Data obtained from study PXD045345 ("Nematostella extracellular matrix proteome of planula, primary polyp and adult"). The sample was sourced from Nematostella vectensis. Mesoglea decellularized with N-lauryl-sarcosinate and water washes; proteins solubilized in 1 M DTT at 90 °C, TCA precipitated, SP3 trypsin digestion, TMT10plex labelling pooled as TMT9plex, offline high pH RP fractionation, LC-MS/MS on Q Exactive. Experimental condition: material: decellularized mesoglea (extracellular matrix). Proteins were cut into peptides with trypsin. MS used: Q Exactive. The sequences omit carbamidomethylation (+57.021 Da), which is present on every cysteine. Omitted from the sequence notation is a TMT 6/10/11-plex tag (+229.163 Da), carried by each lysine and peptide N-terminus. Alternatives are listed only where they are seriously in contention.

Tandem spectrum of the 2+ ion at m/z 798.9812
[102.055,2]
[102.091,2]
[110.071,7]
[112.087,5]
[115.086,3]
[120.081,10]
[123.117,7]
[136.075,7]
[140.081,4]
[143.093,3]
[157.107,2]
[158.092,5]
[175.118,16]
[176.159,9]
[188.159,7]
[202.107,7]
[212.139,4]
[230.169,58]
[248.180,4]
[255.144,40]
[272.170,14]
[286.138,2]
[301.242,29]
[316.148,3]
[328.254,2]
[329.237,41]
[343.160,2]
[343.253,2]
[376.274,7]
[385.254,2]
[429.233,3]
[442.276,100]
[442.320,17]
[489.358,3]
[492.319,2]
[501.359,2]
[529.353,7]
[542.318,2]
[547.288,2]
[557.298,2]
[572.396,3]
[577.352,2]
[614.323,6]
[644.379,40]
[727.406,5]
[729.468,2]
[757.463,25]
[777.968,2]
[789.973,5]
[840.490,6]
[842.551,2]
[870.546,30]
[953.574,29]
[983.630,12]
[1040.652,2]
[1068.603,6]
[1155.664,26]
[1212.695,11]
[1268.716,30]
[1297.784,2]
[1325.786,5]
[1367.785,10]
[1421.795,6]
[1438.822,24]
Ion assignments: 175.118 y1 +R, 272.170 y2 +P, 385.254 y3 +L, 442.276 y4 +G, 557.298 y5 +D, 614.323 y6 +G, 727.406 y7 +I, 840.490 y8 +L, 953.574 y9 +L, 1068.603 y10 +D, 1268.716 y12 +LS, 329.237 b1 +V, 442.320 b2 +L, 529.353 b3 +S, 644.379 b4 +D, 757.463 b5 +L, 870.546 b6 +L, 983.630 b7 +I, 1040.652 b8 +G, 1212.695 b10 +DG, 1325.786 b11 +L, 157.107 y1-H2O, 158.092 y1-NH3, 255.144 y2-NH3, 301.242 a1, 501.359 a3, 729.468 a5, 842.551 a6, 1297.784 a11, 789.973 prec-H2O++, 286.138 int IGD, 316.148 int LSD, 343.160 int IGDG, 429.233 int LSDL, 112.087 R-NH3 immonium, 230.169 intact tag
Suggested sequence: VLSDLLIGDGLPR
Match confidence: 99%
Calculated monoisotopic mass: 1595.9449 Da | Precursor mass error: +1.8 ppm | Matched intensity: 78% | Bonds covered: 12 of 12 | Measured neutral mass: 1595.948 Da | Order not fixed by the main ion series: none